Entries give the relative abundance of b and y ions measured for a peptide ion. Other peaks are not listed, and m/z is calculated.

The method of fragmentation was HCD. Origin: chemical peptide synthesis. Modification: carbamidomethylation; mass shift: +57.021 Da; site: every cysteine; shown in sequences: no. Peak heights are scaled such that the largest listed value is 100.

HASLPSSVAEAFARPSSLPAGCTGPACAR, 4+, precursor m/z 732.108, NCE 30
{175.119, 33} "y1", {209.103, 31} "b2", {246.156, 8} "y2"
{287.642, 16} "y5++", {296.135, 9} "b3", {316.153, 8} "y6++"
{390.206, 21} "b8++", {409.219, 34} "b4", {425.725, 22} "b9++"
{490.246, 14} "b10++", {559.247, 53} "y11++", {574.277, 51} "y5"
{593.304, 8} "b6", {631.298, 74} "y6", {680.336, 21} "b7"
{712.868, 20} "b14++", {751.348, 15} "y15++", {761.394, 9} "b15++"
{779.405, 21} "b8", {848.426, 37} "b17++", {850.442, 23} "b9"
{904.968, 100} "b18++", {938.451, 19} "y18++", {949.398, 24} "y9"
{1017.524, 21} "b21++", {1020.435, 23} "y10", {1038.491, 14} "y20++"
{1050.521, 14} "b11", {1117.488, 18} "y11"

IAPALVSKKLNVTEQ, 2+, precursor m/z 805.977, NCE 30
{147.076, 11} "y1", {185.128, 7} "b2", {276.119, 4} "y2"
{282.181, 21} "b3", {353.218, 10} "b4", {377.167, 8} "y3"
{466.302, 7} "b5", {476.235, 1} "y4", {565.371, 6} "b6"
{568.364, 1} "b11++", {590.278, 2} "y5", {617.898, 2} "b12++"
{629.872, 5} "y11++", {652.403, 1} "b7", {665.390, 2} "y12++"
{668.422, 1} "b13++", {703.362, 1} "y6", {713.917, 100} "y13++"
{732.943, 6} "b14++", {749.435, 13} "y14++", {780.498, 1} "b8"
{831.457, 5} "y7", {908.593, 2} "b9", {959.552, 4} "y8"
{1021.677, 2} "b10", {1046.584, 17} "y9", {1135.720, 2} "b11"
{1145.652, 12} "y10", {1234.788, 4} "b12", {1258.737, 4} "y11"
{1329.774, 3} "y12", {1335.836, 1} "b13", {1426.826, 4} "y13"

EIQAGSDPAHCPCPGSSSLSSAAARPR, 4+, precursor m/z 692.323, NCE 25
{175.119, 1} "y1", {243.134, 13} "b2", {272.172, 1} "y2"
{371.193, 15} "b3", {442.230, 6} "b4", {448.572, 8} "y14+++"
{499.251, 1} "b5", {508.286, 1} "y10++", {534.267, 3} "y16+++"
{551.802, 4} "y11++", {586.283, 1} "b6", {587.610, 3} "y17+++"
{595.318, 3} "y12++", {623.829, 2} "y13++", {633.297, 9} "y18+++"
{656.976, 2} "y19+++", {672.355, 49} "y14++", {689.327, 62} "y20+++"
{701.310, 2} "b7", {727.669, 14} "y21+++", {752.370, 3} "y15++"
{756.680, 21} "y22+++", {775.687, 100} "y23+++", {799.366, 93} "y24+++"
{800.897, 19} "y16++", {842.052, 25} "y25+++", {880.912, 10} "y17++"
{949.441, 1} "y18++", {1033.486, 3} "y20++"

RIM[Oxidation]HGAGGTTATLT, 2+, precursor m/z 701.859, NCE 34
{120.066, 7} "y1", {233.150, 32} "y2", {270.192, 7} "b2"
{334.197, 3} "y3", {370.187, 24} "b7++", {398.698, 48} "b8++"
{417.228, 34} "b3", {449.222, 100} "b9++", {499.745, 98} "b10++"
{535.264, 69} "b11++", {554.287, 42} "b4", {585.788, 47} "b12++"
{611.308, 15} "b5", {642.330, 7} "b13++", {682.345, 30} "b6"
{739.367, 12} "b7", {796.388, 22} "b8", {897.436, 25} "b9"
{998.484, 11} "b10", {1069.521, 22} "b11", {1170.568, 14} "b12"

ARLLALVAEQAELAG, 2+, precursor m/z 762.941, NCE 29
{147.076, 14} "y2", {260.160, 19} "y3", {369.255, 7} "b7++"
{404.774, 21} "b8++", {454.314, 8} "b4", {469.295, 31} "b9++"
{525.351, 16} "b5", {533.324, 38} "b10++", {568.843, 67} "b11++"
{633.364, 45} "b12++", {638.435, 38} "b6", {689.906, 11} "b13++"
{737.503, 85} "b7", {808.540, 46} "b8", {937.583, 44} "b9"
{1065.641, 31} "b10", {1136.679, 22} "b11", {1265.721, 100} "b12"
{1378.805, 6} "b13"

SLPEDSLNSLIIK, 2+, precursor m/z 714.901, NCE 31
{147.113, 10} "y1", {201.123, 6} "b2", {260.197, 12} "y2"
{298.176, 1} "b3", {373.281, 5} "y3", {486.365, 2} "y4"
{542.246, 2} "b5", {566.316, 1} "y10++", {573.397, 4} "y5"
{614.843, 100} "y11++", {671.385, 1} "y12++", {687.440, 9} "y6"
{800.524, 5} "y7", {856.405, 5} "b8", {887.556, 9} "y8"
{1002.583, 28} "y9", {1131.626, 17} "y10", {1228.678, 17} "y11"

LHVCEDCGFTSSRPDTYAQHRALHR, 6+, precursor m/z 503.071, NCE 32
{175.119, 23} "y1", {251.150, 32} "b2", {350.219, 23} "b3"
{377.663, 3} "b6++", {459.262, 6} "y7++", {494.781, 19} "y8++"
{510.249, 19} "b4", {569.964, 21} "y14+++", {598.975, 91} "y15+++"
{626.837, 16} "y10++", {632.658, 100} "y16+++", {639.292, 7} "b5"
{681.680, 9} "y17+++", {684.350, 5} "y11++", {700.688, 17} "y18+++"
{732.876, 13} "y12++", {754.319, 10} "b6", {971.371, 4} "b8"

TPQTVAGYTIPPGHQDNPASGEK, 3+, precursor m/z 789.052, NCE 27
{147.113, 6} "y1", {199.108, 3} "b2", {428.214, 7} "b4"
{527.282, 7} "b5", {588.299, 3} "y6", {598.320, 8} "b6"
{667.310, 100} "y13++", {723.852, 2} "y14++", {774.376, 6} "y15++"
{855.908, 3} "y16++", {884.418, 12} "y17++", {919.452, 9} "b9"
{919.937, 18} "y18++", {969.471, 9} "y19++", {1019.995, 3} "y20++"
{1032.536, 6} "b10", {1084.024, 4} "y21++", {1236.560, 8} "y12"
{1333.613, 19} "y13"

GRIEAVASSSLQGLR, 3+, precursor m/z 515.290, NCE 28
{175.119, 16} "y1", {214.130, 1} "b2", {237.145, 3} "y4++"
{264.150, 2} "b5++", {288.203, 7} "y2", {293.687, 10} "y5++"
{313.685, 14} "b6++", {337.203, 4} "y6++", {345.224, 62} "y3"
{349.203, 21} "b7++", {380.719, 6} "y7++", {392.719, 17} "b8++"
{424.235, 6} "y8++", {456.257, 18} "b4", {459.754, 2} "y9++"
{473.283, 100} "y4", {509.288, 19} "y10++", {527.294, 67} "b5"
{536.293, 2} "b11++", {586.367, 52} "y5", {609.328, 1} "y12++"
{626.362, 95} "b6", {628.833, 1} "b13++", {665.870, 1} "y13++"
{673.399, 69} "y6", {697.399, 70} "b7", {760.431, 46} "y7"
{784.431, 18} "b8", {847.463, 45} "y8", {871.463, 9} "b9"
{918.500, 20} "y9", {958.495, 14} "b10", {1071.579, 3} "b11"

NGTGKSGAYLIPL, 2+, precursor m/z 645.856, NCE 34
{132.102, 3} "y1", {172.072, 1} "b2", {229.155, 100} "y2"
{273.119, 1} "b3", {342.239, 1} "y3", {458.236, 3} "b5"
{545.268, 2} "b6", {673.326, 3} "b8", {836.390, 8} "b9"
{949.474, 10} "b10", {1062.558, 5} "b11"

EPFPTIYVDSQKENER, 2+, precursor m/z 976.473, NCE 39
{175.119, 38} "y1", {227.103, 18} "b2", {304.162, 8} "y2"
{418.204, 25} "y3", {547.247, 17} "y4", {634.299, 4} "y10++"
{675.342, 20} "y5", {803.401, 8} "y6", {890.433, 100} "y7"
{1005.460, 49} "y8", {1104.528, 40} "y9", {1267.591, 70} "y10"
{1380.675, 17} "y11", {1481.723, 12} "y12", {1578.776, 21} "y13"

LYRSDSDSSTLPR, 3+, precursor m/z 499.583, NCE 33
{136.589, 2} "y2++", {175.119, 18} "y1", {193.132, 2} "y3++"
{243.655, 2} "y4++", {272.172, 78} "y2", {277.155, 4} "b2"
{287.171, 2} "y5++", {318.161, 4} "b5++", {330.687, 1} "y6++"
{361.677, 4} "b6++", {385.256, 53} "y3", {419.190, 15} "b7++"
{433.256, 7} "b3", {462.707, 5} "b8++", {486.303, 100} "y4"
{489.230, 1} "y9++", {520.288, 3} "b4", {573.336, 64} "y5"
{610.797, 11} "y11++", {635.315, 24} "b5", {660.367, 35} "y6"
{692.329, 24} "y12++", {722.347, 17} "b6", {775.394, 4} "y7"
{837.374, 58} "b7", {862.427, 1} "y8", {924.406, 13} "b8"
{1011.438, 4} "b9", {1064.485, 1} "y10", {1112.485, 2} "b10"

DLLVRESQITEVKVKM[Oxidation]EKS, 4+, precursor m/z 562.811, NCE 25
{106.050, 8} "y1", {229.118, 23} "b2", {234.145, 2} "y2"
{342.202, 6} "b3", {398.885, 2} "y10+++", {436.579, 2} "y11+++"
{471.256, 2} "b8++", {482.778, 3} "y8++", {547.300, 3} "y9++"
{551.291, 4} "y14+++", {597.824, 12} "y10++", {603.324, 7} "y15+++"
{636.347, 39} "y16+++", {642.843, 2} "b11++", {654.366, 7} "y11++"
{674.042, 100} "y17+++", {715.065, 3} "b18+++", {718.395, 3} "y12++"
{941.505, 3} "b8"